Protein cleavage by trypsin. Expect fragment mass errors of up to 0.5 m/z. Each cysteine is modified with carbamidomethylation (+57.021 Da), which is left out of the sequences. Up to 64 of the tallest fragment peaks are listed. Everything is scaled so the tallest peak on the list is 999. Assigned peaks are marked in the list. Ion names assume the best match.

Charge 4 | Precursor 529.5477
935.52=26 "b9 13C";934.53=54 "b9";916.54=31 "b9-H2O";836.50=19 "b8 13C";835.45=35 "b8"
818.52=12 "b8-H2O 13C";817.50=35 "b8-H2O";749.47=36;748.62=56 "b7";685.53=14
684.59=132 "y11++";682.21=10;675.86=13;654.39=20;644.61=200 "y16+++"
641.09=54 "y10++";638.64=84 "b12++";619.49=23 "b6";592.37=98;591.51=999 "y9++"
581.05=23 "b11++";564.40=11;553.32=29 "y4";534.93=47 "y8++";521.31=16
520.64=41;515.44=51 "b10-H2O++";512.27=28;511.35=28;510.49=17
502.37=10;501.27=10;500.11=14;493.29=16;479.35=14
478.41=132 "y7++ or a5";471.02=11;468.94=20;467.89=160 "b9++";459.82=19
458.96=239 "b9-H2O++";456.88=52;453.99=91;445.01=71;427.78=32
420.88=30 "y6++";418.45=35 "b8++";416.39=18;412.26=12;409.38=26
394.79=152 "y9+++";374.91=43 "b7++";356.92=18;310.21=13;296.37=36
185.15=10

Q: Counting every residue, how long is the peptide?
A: 18 residues in total.

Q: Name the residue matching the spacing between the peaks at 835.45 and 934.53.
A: It works out to 99.08, which fits valine (V) (residue mass 99.07).

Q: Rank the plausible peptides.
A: ALIHAIESVIIDWTHQIR
Estimated probability: 99%
Could also be: none

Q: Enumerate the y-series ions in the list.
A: y4, y6, y8, y9, y10, y11 and y16.

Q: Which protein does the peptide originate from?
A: Dynein beta chain, ciliary (CGI_10005381, K1PAG1), residues 188 to 205; the same sequence is also encoded elsewhere (other genes: 1).

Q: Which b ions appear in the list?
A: b6, b7, b8, b9, b11 and b12.